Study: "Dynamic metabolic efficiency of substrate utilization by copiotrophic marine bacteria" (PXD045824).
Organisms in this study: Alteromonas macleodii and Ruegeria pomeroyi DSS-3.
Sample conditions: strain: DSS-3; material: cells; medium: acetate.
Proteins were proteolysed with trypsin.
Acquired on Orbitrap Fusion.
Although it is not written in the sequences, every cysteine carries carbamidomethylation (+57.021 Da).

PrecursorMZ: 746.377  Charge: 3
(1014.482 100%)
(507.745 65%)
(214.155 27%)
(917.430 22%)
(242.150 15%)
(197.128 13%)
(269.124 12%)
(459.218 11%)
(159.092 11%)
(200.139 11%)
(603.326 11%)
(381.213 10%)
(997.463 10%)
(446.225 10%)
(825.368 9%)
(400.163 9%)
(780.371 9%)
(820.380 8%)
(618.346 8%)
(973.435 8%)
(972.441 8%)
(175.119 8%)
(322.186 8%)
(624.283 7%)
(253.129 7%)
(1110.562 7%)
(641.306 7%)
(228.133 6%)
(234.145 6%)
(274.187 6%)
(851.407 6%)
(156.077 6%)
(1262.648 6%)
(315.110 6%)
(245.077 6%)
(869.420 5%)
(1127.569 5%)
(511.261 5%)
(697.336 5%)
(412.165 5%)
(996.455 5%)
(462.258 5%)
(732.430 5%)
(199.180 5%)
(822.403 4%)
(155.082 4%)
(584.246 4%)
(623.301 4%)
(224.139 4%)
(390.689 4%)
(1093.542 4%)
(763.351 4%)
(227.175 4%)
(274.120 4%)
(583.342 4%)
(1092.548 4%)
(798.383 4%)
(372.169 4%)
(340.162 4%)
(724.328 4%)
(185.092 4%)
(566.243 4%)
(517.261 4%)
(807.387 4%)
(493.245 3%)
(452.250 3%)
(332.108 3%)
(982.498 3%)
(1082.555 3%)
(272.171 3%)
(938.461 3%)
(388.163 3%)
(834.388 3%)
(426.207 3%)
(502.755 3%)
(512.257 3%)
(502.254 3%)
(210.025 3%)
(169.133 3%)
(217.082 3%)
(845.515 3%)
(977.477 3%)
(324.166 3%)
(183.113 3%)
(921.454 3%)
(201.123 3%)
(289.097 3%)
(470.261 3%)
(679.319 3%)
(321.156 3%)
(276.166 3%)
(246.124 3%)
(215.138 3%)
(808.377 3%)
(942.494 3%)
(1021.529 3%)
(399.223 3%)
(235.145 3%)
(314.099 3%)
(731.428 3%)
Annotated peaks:
y9+ 1014.482
y9++ 507.745
a2+ 214.155
y8+ 917.430
b2+ 242.150
internal LT-H2O 197.128
internal PGN 269.124
y8++ 459.218
y5+ 603.326
y9-NH3+ 997.463
internal PGNM 400.163
y7+ 820.380
y1+ 175.119
b6-NH3+ 624.283
b11+ 1110.562
b6+ 641.306
internal PGC 315.110
y10+ 1127.569
internal PPGC 412.165
internal PG 155.082
internal PGNMPS 584.246
b6-H2O+ 623.301
b2-H2O+ 224.139
b11-NH3+ 1093.542
y6+ 763.351
internal PSLTAI 583.342
b11-H2O+ 1092.548
internal PS 185.092
b8-H2O+ 807.387
b5-NH3+ 493.245
y2+ 272.171
internal SL-H2O 183.113
y17++ 921.454
internal SL 201.123
internal PSLTA 470.261
internal LT 215.138
internal PSLT 399.223
Best candidate: QIPGNMPSLTAIPPGCPFSPR - secure
Mods: only the fixed ones; Monoisotopic mass: 2236.1133 Da; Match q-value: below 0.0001; Order not shown by the fragments: Q1-I2, P3-G4, N5-M6, P7-A11, P17-S19
Looks chimeric with: NLCQELLGVDISK/2 at m/z 744.89, with b2+ 228.133, y2+ 234.145, b3+ 388.163, y4+ 462.258, y6+ 618.346, y7+ 731.428